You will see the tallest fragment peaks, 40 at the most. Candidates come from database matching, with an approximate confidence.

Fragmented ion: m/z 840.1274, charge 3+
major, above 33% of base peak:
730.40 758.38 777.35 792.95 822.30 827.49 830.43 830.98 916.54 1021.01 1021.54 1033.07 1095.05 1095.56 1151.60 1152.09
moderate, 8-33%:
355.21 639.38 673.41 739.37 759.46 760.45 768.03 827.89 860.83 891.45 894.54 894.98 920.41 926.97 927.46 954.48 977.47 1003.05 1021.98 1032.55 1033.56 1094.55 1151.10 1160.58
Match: VVAIAPGAIQTPINASVWGNPDSLK, high
Theoretical neutral mass: 2517.3591 Da | Mass error: +0.5 ppm | Cleavages seen: 6 of 24 | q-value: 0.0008 | Precursor neutral mass: 2517.360 Da
Annotated peaks: y8 = 916.54 | y20²⁺ = 1033.07 | b11 = 1021.54 | y7 = 730.40 | b18²⁺ = 894.98 | y6 = 673.41 | y17²⁺ or b10 = 920.41 | y23²⁺ = 1160.58

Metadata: Part of a biomining project studying planktonic and biofilm cells of acidophilic bacteria during bioleaching of chalcopyrite, with single and mixed species cultures and different inoculation orders. This dataset covers the proteome of planktonic Sulfobacillus thermosulfidooxidans cells. Recorded for this sample: organism: Sulfobacillus thermosulfidooxidans; strain: DSM 9293; genome: GCF_900176145.1; material: planktonic cells. Digest: trypsin. Note that the instrument was LTQ Orbitrap Elite. Fragments were measured at unit resolution, so match them within 0.5 m/z.